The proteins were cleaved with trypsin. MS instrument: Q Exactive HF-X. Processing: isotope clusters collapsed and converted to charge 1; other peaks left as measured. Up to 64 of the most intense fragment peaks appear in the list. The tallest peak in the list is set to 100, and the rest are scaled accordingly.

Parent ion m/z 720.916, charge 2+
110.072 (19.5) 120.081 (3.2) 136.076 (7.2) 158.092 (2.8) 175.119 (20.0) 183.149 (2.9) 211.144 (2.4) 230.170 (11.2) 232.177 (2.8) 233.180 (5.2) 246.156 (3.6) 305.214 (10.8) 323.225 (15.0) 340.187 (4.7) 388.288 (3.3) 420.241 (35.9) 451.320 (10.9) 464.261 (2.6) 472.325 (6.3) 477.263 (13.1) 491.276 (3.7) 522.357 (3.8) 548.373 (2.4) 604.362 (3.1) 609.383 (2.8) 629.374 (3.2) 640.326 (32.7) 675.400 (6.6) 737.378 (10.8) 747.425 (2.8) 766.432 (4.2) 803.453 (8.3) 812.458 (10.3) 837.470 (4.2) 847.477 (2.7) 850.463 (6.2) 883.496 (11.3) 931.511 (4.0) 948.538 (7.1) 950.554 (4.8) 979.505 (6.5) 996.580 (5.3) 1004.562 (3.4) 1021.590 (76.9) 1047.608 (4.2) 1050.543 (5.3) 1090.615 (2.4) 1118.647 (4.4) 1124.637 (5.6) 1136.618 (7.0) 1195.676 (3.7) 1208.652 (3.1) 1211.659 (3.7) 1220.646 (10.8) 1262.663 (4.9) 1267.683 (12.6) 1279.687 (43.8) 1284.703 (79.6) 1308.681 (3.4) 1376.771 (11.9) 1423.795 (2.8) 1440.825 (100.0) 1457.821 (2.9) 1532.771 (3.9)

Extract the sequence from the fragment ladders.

At charge 2+, a precursor m/z of 720.916 gives a neutral mass of 1439.817 Da.

y fragments, read from the C-terminus, starting with one water and one proton (19.018):
y1 175.119: +156.101 = R
y2 246.156: +71.037 = A
y(n) 629.374: +383.218 = residues not identified by this step
y(n) 766.432: +137.058 = H
y(n) 837.470: +71.038 = A
y(n) 950.554: +113.084 = L/I
y(n) 1021.590: +71.036 = A
The whole peptide (MH+) lies 419.23 above the last y ion, matching perhaps D, after taking off the terminal +304.21

b ladder as read from the N-terminus, with a proton (1.007) as the base:
b1 420.241: +419.234 = perhaps D, after taking off the terminal +304.21
b2 491.276: +71.035 = A
b3 604.362: +113.086 = L/I
b4 675.400: +71.038 = A
b5 812.458: +137.058 = H
b6 883.496: +71.038 = A
b7 996.580: +113.084 = L/I
b8 1124.637: +128.057 = Q
b9 1195.676: +71.039 = A
Taking water and the last b ion from MH+ leaves 227.14 = a mass that would fit A + R, or L/I + N, or Q + V

Partial sequence: [419.234 Da]ALAHALQAAR. Mass does not tell L from I, so L stands for either.

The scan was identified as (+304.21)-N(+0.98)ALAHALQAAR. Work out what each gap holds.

419.234: (+304.21)-N(+0.98), 419.234 by calculation
The whole peptide comes to 1439.817 Da, against 1439.817 measured.

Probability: 0.99
Peak identities: precursor at 1440.825, y10 at 1021.590, b1 at 420.241, y1 at 175.119, imm. H at 110.072, b6 at 883.496, tag ion at 305.214, b5 at 812.458, b4 at 675.400, b8 at 1124.637, b7 at 996.580, y9 at 950.554, y8 at 837.470, y7 at 766.432, b9 at 1195.676, b2 at 491.276, y2 at 246.156, y10-NH3 at 1004.562, y6 at 629.374, b3 at 604.362, y1-NH3 at 158.092